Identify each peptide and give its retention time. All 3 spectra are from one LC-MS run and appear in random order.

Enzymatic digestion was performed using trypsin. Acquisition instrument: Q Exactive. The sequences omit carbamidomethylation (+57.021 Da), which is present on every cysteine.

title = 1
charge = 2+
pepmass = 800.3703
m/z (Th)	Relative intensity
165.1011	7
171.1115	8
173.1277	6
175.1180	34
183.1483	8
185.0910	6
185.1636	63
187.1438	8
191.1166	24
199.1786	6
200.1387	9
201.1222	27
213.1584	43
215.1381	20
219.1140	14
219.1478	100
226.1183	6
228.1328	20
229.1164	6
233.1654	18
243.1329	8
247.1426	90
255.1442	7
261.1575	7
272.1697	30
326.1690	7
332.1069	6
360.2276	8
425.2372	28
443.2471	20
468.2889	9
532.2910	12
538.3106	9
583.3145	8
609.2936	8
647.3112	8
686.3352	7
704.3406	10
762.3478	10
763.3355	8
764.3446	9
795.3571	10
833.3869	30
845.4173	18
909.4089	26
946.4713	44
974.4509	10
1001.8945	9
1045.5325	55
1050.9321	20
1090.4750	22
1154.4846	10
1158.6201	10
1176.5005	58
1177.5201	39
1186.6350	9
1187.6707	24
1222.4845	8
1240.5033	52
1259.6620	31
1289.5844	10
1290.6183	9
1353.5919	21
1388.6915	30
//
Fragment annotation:
y1+ +R	175.12
y2+ +P	272.17
y4+ +LM(+15.99)	532.29
y5+ +D	647.31
y6+ +D	762.35
y7+ +F	909.41
y10+ +SDE	1240.50
y11+ +I	1353.59
b2+ +VF	247.14
b3+ +I	360.23
y2-NH3+	255.14
y4-CH4SO+	468.29
y5-CH4SO+	583.31
y8-CH4SO+	974.45
y10-H2O+	1222.48
a2+	219.15
internal SDE	332.11
Rank 1: VFISDEFDDLM(+15.99)PR [secure]
Recorded at 97.2 min

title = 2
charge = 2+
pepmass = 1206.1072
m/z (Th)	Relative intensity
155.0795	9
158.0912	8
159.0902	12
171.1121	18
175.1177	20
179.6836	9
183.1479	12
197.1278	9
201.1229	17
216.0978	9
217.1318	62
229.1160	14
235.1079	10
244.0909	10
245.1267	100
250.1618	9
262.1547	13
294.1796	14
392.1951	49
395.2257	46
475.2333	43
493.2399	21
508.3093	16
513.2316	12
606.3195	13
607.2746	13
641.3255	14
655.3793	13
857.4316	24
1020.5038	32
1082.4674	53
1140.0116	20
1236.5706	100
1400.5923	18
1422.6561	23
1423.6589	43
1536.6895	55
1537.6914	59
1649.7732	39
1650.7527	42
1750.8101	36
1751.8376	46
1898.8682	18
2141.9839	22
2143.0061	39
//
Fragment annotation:
y2+ +FK	294.18
y3+ +T	395.23
y4+ +L	508.31
y5+ +F	655.38
y7+ +SD	857.43
y8+ +Y	1020.50
y10+ +SE	1236.57
y11+ +W	1422.66
y12+ +N	1536.69
y13+ +L	1649.77
b2+ +GL	171.11
internal PFF	392.20
imm. W	159.09
y12+ isotope	1537.69
Rank 1: GLIPFFSLNWSEYSDFLTFK [secure]
Recorded at 146.4 min

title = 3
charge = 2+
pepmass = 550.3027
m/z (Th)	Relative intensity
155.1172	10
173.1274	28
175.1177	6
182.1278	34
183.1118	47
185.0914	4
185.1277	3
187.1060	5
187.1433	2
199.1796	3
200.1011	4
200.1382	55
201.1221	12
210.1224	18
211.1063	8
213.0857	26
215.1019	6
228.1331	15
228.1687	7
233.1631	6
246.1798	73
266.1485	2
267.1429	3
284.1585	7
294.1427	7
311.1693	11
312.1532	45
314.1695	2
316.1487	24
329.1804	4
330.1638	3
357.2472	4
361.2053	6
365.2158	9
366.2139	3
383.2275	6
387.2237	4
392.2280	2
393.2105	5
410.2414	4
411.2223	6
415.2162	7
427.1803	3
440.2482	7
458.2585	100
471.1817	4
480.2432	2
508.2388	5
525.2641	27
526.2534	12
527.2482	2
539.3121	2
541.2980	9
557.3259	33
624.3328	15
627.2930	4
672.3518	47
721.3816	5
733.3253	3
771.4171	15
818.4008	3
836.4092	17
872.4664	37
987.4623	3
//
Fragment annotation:
y2+ +VK	246.18
y3+ +D	361.21
y4+ +P	458.26
y5+ +V	557.33
y6+ +D	672.35
y7+ +V	771.42
y8+ +T	872.47
b2+ +QV	228.13
b3+ +T	329.18
y2-H2O+	228.17
y4-H2O+	440.25
y5-H2O+	539.31
b2-H2O+	210.12
b2-NH3+	211.11
b3-H2O+	311.17
b3-NH3+	312.15
b4-H2O+	410.24
b4-NH3+	411.22
b5-H2O+	525.26
b6-H2O+	624.33
b7-H2O+	721.38
b8-H2O+	836.41
a2+	200.14
precursor-H2O++	541.30
internal VT-CO	173.13
internal VT-H2O	183.11
internal PD-CO	185.09
internal VD-CO	187.11
internal VT	201.12
internal PD	213.09
internal VD	215.10
internal VDV	314.17
internal TVD	316.15
internal VTVD	415.22
internal DVPD	427.18
Rank 1: QVTVDVPDVK [secure]
Recorded at 60.0 min